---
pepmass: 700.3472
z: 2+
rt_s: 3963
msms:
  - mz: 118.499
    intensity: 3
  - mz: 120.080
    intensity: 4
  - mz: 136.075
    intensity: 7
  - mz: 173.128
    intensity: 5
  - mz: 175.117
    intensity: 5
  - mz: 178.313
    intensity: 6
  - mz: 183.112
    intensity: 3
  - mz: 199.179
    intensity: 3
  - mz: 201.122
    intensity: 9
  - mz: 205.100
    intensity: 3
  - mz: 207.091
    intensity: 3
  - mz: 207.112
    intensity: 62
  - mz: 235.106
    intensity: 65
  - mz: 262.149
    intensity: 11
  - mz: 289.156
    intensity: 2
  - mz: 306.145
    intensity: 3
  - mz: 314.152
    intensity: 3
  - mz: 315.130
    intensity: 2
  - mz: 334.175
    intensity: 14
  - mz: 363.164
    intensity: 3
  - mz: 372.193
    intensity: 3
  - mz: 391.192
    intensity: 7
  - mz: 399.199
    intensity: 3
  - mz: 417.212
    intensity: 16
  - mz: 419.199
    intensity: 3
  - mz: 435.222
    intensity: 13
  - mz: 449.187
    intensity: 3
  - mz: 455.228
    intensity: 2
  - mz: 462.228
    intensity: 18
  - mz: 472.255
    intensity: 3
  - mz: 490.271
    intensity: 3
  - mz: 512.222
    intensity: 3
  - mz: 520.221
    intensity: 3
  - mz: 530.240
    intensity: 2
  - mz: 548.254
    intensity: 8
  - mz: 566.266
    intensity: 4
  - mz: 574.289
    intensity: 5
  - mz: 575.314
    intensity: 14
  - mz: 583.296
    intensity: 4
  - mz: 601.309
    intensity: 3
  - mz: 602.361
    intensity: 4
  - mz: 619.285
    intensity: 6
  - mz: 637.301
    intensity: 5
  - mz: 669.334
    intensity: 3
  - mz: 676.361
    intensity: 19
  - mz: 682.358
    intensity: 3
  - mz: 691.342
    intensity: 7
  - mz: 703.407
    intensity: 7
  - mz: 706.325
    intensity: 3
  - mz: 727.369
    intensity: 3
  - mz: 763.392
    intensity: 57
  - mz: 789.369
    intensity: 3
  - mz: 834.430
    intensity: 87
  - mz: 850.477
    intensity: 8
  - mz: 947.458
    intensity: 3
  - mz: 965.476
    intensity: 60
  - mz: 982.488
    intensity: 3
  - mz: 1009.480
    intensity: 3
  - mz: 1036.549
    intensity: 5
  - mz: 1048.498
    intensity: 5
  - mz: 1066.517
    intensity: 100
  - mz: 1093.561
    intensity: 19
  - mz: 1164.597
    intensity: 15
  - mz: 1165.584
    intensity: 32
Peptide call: SFVTMASTIAESR (0.99)
Molecular formula: C59H98N16O21S | Bond coverage: 11 of 12 | Observed mass: 1398.680 Da
Fragment ions:
ion	m/z
imm(F)	120.08
int VT-CO	173.13
y1+	175.12
int VT-H2O	183.11
int VT	201.12
a2+	207.11
b2+	235.11
y2+	262.15
b3+	334.18
y3+	391.19
b4-H2O+	417.21
b4+	435.22
y4+	462.23
b5-H2O+	548.25
b5+	566.27
y11-H2O++	574.29
y5+	575.31
y11++	583.30
b6-H2O+	619.29
b6+	637.30
y6+	676.36
precursor-H2O++	691.34
b7-H2O+	706.33
y7+	763.39
y8+	834.43
y9-H2O+	947.46
y9+	965.48
y10-H2O+	1048.50
y10+	1066.52
y11+	1165.58

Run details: Organisms in this study: Yarrowia lipolytica and Rhodotorula toruloides. Experimental condition: strain: IFO0880; material: cells; method: label-free data-dependent acquisition, Orbitrap Fusion Lumos. Digestion of the proteins employed trypsin. Which fragmentation method? HCD.